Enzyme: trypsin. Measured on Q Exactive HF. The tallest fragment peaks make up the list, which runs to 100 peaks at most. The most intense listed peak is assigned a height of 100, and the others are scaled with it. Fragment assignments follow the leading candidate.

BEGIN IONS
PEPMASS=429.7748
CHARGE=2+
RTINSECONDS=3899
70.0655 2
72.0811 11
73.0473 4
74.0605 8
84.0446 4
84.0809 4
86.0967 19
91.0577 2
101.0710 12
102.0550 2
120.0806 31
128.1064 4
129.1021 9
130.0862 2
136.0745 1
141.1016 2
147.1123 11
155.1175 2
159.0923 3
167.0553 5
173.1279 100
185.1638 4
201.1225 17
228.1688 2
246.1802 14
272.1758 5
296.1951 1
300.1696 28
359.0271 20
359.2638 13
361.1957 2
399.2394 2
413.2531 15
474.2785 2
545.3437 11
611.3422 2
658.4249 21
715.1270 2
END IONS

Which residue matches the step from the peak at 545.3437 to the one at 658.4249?
Taking the difference yields 113.0812, in agreement with leucine or isoleucine (L/I), residue mass 113.0841.

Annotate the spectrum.
y1 +K 147.1123; y2 +V 246.1802; y3 +L 359.2638; y4 +W 545.3437; y5 +I 658.4249; b2 +TV 201.1225; y1-H2O 129.1021; y1-NH3 130.0862; y2-H2O 228.1688; b3-H2O 296.1951; a1 74.0605; a2 173.1279; IW-CO internal 272.1758; IW internal 300.1696; VIW internal 399.2394; IWL internal 413.2531; immonium V 72.0811; immonium K-NH3 84.0809; immonium L/I 86.0967; immonium W 159.0923

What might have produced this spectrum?
TVIWLVK [0.99]

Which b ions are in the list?
b2.

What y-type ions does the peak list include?
y1, y2, y3, y4 and y5.